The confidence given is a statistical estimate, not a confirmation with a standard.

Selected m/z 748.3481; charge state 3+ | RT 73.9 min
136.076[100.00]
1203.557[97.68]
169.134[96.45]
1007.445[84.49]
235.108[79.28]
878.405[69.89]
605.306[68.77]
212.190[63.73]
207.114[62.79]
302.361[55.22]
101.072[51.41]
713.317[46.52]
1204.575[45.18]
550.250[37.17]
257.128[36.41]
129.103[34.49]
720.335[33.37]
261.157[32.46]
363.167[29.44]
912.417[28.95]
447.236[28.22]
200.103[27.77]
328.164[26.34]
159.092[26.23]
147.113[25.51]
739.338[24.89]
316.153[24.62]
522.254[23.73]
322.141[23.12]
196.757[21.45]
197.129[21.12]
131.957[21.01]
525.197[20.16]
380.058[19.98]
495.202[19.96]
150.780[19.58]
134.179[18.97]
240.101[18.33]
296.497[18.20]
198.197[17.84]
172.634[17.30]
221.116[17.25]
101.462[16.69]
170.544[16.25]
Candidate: YASDLYAQQPVESADGTWNK
Estimated probability: 99%
Molecular formula: C99H143N25O35; Monoisotopic mass: 2242.0178 Da; Share of listed intensity explained: 65%; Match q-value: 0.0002; Residues the ladder does not order: Y1-A2, D4-L5, A7-Q8, Q9-V11, S13-A14, G16-T17
Annotated peaks:
136.076[100.00] "Y immonium"
1203.557[97.68] "?"
169.134[96.45] "internal PV-28"
1007.445[84.49] "y9"
235.108[79.28] "b2"
878.405[69.89] "y8"
605.306[68.77] "y5"
212.190[63.73] "?"
207.114[62.79] "a2"
302.361[55.22] "?"
101.072[51.41] "Q immonium"
713.317[46.52] "b6"
1204.575[45.18] "?"
550.250[37.17] "b5"
257.128[36.41] "?"
129.103[34.49] "y1-18"
720.335[33.37] "y6"
261.157[32.46] "y2"
363.167[29.44] "internal YAQ"
912.417[28.95] "b8"
447.236[28.22] "y3"
200.103[27.77] "internal AQ"
328.164[26.34] "internal AQQ"
159.092[26.23] "W immonium"
147.113[25.51] "y1"
739.338[24.89] "?"
316.153[24.62] "internal SDL"
522.254[23.73] "a5"
322.141[23.12] "b3"
196.757[21.45] "?"
197.129[21.12] "internal PV"
131.957[21.01] "?"
525.197[20.16] "?"
380.058[19.98] "?"
495.202[19.96] "?"
150.780[19.58] "?"
134.179[18.97] "?"
240.101[18.33] "?"
296.497[18.20] "?"
198.197[17.84] "?"
172.634[17.30] "?"
221.116[17.25] "?"
101.462[16.69] "?"
170.544[16.25] "?"

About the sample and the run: In terms of species, the sample is from Saccharomyces cerevisiae. Mitochondria (1 mg) isolated by differential centrifugation, solubilised in 1% digitonin, separated by blue native gradient PAGE, cryo-sliced (300 µm); slices digested and analysed by LC-MS/MS on an Orbitrap Exploris 480. Recorded for this sample: material: isolated mitochondria; extract: digitonin-solubilised protein complexes, blue native gel slice; fraction: gel slice 113. The protease used was trypsin. Source instrument: Orbitrap Exploris 480.